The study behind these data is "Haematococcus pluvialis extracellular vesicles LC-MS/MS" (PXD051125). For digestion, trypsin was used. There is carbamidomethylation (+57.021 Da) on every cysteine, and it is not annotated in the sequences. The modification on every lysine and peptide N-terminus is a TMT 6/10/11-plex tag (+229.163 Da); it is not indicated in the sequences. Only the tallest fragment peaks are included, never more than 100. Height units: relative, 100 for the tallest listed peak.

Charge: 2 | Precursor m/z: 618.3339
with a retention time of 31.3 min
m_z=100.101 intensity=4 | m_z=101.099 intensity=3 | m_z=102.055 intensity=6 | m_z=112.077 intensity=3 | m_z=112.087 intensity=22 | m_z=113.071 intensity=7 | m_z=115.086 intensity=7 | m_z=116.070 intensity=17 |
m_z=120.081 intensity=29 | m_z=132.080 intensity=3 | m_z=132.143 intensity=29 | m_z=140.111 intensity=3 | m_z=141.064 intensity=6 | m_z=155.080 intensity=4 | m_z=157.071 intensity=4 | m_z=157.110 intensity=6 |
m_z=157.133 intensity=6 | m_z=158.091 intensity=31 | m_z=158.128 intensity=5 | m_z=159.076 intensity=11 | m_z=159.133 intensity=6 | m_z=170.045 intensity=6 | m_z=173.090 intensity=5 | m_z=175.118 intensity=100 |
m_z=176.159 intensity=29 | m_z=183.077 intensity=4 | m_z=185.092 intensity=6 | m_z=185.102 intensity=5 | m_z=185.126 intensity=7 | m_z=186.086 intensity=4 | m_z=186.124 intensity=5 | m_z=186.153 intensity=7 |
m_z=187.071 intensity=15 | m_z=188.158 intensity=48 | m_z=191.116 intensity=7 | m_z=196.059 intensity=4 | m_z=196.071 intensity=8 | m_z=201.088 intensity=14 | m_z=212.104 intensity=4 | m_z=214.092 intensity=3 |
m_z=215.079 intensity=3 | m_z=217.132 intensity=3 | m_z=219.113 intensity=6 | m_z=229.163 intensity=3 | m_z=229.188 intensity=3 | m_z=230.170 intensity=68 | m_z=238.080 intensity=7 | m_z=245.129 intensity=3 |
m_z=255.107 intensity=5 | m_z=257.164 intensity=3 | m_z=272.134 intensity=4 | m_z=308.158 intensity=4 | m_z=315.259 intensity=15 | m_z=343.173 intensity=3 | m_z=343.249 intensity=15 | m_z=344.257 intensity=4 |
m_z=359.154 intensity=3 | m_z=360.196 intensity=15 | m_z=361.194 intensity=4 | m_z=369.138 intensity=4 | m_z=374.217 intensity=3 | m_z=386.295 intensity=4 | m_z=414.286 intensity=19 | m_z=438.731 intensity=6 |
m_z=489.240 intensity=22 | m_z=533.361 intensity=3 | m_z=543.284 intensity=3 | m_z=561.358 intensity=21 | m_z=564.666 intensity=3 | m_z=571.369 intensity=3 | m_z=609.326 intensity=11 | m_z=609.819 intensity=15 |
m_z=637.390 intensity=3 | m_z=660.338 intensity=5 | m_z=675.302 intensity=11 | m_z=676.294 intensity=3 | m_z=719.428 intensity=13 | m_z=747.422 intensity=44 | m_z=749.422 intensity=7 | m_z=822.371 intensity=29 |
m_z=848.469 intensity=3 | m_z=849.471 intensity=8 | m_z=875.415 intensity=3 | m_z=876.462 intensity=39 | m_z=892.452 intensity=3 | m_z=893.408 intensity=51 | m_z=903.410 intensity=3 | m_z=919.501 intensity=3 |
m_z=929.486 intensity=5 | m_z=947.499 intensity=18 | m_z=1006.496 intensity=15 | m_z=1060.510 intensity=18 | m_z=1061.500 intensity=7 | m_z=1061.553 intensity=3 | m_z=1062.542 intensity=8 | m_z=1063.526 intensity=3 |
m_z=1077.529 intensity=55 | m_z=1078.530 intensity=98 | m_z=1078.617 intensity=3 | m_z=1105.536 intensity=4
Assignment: LAFGEEANR, 99%
Modifications: only the fixed ones
Formula: C51[13C]4H87N14[15N]O17
Precursor mass error: +1.9 ppm
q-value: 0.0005
Observed mass: 1234.653 Da
Order not fixed by the main ion series: G4-E5
Peak labels:
ion	m/z
y1	175.118
tag ion	230.170
y8	893.408
b5	747.422
b6	876.462
y1-NH3	158.091
immonium F	120.081
y7	822.371
immonium R-NH3	112.087
y4	489.240
b3	561.358
b2	414.286
b7	947.499
a1	315.259
y3	360.196
parent-NH3^2	609.819
internal-GE	187.071
b1	343.249
internal-EA	201.088
a5	719.428
internal-GE-CO	159.076
parent-H2O^2	609.326
y6	675.302
internal-AF-CO	191.116
internal-AF	219.113
immonium E	102.055
internal-EA-CO	173.090
b7-H2O	929.486
internal-EA-H2O	183.077
a2	386.295
y2-NH3	272.134
internal-AN	186.086
y3-NH3	343.173
a7	919.501
a6	848.469
a3	533.361